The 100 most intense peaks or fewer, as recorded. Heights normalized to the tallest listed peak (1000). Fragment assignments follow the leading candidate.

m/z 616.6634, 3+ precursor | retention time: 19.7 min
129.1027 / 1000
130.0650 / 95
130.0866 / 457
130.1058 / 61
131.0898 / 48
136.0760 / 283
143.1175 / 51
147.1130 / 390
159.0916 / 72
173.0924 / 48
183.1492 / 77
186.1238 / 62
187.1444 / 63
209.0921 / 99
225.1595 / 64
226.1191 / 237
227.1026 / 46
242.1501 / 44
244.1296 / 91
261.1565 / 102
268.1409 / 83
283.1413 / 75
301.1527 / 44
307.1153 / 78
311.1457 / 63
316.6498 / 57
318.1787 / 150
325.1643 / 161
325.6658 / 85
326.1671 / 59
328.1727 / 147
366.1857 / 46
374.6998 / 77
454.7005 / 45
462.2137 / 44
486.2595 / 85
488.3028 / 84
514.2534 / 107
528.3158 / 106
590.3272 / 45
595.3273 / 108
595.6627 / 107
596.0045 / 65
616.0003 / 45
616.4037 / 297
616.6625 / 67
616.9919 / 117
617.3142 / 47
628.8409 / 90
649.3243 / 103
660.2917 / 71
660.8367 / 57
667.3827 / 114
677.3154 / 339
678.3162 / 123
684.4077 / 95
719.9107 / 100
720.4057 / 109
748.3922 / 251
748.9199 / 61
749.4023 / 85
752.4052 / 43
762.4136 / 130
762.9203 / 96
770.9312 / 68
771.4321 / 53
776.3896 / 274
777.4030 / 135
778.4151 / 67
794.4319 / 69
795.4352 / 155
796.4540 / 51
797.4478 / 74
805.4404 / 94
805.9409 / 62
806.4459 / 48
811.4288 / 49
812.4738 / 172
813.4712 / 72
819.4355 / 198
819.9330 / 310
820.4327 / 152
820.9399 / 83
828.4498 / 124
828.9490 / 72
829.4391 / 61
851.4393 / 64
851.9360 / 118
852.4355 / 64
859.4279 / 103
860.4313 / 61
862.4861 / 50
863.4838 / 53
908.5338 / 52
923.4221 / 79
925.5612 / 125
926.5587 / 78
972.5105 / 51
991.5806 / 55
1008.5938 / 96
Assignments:
147.1130 y1
261.1565 y2
318.1787 y3
528.3158 y5
812.4738 y7
925.5612 y8
328.1727 b3
514.2534 b4
677.3154 b5
776.3896 b6
923.4221 b7
462.2137 b7^2+
660.8367 b10^2+
851.4393 b14^2+
129.1027 y1-H2O
130.0866 y1-NH3
244.1296 y2-NH3
301.1527 y3-NH3
667.3827 y6-NH3
908.5338 y8-NH3
1008.5938 y9-CH4SO
311.1457 b3-NH3
660.2917 b5-NH3
859.4279 b7-CH4SO
972.5105 b8-CH4SO
486.2595 a4
649.3243 a5
748.3922 a6
595.3273 p-CH4SO^3+
616.6625 p^3+
136.0760 imm(Y)
159.0916 imm(W)
130.1058 y1-H2O iso1
131.0898 y1-NH3 iso1
595.6627 p-CH4SO^3+ iso1
616.9919 p^3+ iso1
678.3162 b5 iso1
749.4023 a6 iso1
813.4712 y7 iso1
851.9360 b14^2+ iso1
852.4355 b14^2+ iso2
860.4313 b7-CH4SO iso1
926.5587 y8 iso1
Suggested sequence: NGRWYVM[+15.9949]IQRPLGNK (prob. 99%)
Calculated mass: 1846.9625 Da
Mass error: +3.2 ppm
Explained intensity: 55%
Protein: Putative Nitrite oxidoreductase, cytochrome c containing membrane subunit (NITMOv2_3640, A0A0K2GHE3)
Organism: Nitrospira moscoviensis
Observed mass: 1846.968 Da
Residues the ladder does not order: N1-R3, Q9-R10, P11-L12

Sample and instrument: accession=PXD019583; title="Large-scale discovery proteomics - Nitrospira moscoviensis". The material is from Nitrospira moscoviensis. Conditions of this sample: strain: M-1; genome: NZ_CP011801.1; material: cells; medium: NOB mineral salts medium with nitrite; setting: membrane bioreactor, steady state; extract: membrane protein fraction (DDM solubilised). The protease here was trypsin. The mass spectrometer was Q Exactive.